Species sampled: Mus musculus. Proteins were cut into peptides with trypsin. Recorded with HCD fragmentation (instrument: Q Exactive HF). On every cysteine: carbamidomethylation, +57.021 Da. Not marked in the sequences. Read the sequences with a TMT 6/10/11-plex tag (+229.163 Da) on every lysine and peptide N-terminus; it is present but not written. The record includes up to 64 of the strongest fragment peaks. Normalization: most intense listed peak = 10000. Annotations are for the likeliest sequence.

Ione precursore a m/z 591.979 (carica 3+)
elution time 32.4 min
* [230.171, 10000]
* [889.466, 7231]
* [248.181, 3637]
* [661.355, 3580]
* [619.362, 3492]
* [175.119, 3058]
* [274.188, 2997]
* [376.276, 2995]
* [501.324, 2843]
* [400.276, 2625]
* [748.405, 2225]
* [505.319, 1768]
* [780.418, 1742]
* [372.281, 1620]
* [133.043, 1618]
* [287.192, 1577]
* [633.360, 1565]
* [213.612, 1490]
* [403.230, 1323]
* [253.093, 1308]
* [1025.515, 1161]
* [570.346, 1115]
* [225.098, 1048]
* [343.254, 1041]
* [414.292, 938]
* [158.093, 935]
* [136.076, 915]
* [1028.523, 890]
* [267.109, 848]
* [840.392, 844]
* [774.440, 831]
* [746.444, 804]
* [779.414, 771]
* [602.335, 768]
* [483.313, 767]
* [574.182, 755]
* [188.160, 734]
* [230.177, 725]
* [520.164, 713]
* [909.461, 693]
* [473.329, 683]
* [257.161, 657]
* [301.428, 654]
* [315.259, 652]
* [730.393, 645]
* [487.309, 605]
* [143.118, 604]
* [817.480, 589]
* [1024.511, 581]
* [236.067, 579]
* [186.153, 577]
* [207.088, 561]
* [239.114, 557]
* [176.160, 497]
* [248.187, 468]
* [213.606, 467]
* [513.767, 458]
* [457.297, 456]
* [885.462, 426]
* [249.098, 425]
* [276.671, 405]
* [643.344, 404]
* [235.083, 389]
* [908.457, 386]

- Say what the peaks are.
  133.043 -> imm(C(cam)), 225.098 -> internal DH-CO, 230.171 -> tag ion, 239.114 -> internal HE-CO, 249.098 -> internal HE-H2O, 253.093 -> internal DH, 267.109 -> internal HE, 287.192 -> b1, 372.281 -> a2, 376.276 -> y1, 400.276 -> b2, 473.329 -> a3, 483.313 -> b3-H2O, 487.309 -> y2-H2O, 501.324 -> b3, 505.319 -> y2, 513.767 -> b7(2+), 602.335 -> y3-NH3, 619.362 -> y3, 633.360 -> a4, 643.344 -> b4-H2O, 661.355 -> b4, 730.393 -> y4-H2O, 746.444 -> a5, 748.405 -> y4, 774.440 -> b5, 885.462 -> y5, 889.466 -> b6

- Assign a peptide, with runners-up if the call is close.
  GITCLDHENEK 0.99

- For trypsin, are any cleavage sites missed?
  None were missed.

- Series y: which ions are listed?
  y1, y2, y3, y4 and y5.